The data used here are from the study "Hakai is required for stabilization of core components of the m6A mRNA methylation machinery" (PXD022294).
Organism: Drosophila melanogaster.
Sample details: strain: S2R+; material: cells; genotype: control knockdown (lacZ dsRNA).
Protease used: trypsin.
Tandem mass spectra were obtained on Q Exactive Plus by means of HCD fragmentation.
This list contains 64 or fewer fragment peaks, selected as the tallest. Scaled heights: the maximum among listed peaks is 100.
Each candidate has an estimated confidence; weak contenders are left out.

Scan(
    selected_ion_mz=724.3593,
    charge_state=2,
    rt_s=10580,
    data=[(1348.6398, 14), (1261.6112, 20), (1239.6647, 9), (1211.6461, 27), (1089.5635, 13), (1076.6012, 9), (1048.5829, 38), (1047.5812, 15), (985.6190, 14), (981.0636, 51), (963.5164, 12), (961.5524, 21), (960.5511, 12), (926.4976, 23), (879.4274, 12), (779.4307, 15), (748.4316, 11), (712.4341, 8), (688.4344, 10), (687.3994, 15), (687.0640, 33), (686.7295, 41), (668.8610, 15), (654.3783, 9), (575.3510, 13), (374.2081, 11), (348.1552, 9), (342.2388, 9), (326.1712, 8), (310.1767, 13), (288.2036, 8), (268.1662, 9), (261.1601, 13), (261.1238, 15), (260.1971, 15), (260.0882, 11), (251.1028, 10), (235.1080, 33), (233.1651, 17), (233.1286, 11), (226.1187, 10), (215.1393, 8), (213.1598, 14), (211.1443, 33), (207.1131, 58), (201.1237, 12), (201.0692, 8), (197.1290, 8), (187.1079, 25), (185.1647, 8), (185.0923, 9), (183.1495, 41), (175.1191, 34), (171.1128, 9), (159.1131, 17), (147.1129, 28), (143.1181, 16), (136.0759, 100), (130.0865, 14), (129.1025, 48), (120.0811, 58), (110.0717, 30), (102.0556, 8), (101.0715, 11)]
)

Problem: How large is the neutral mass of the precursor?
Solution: Subtract 1.00728 from the m/z and multiply the result by 2: 1446.704 Da.

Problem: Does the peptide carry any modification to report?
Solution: None to report.

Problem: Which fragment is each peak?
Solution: 147.1129 y1; 310.1767 y2; 779.4307 y6; 926.4976 y7; 1089.5635 y8; 1261.6112 y10; 1348.6398 y11; 187.1079 b2; 129.1025 y1-H2O; 130.0865 y1-NH3; 226.1187 b3-H2O; 159.1131 a2; 260.0882 internal SGD; 102.0556 Imm-E; 120.0811 Imm-F; 136.0759 Imm-Y

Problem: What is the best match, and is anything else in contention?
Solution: VSGDYFENLLYK
Confidence: 0.99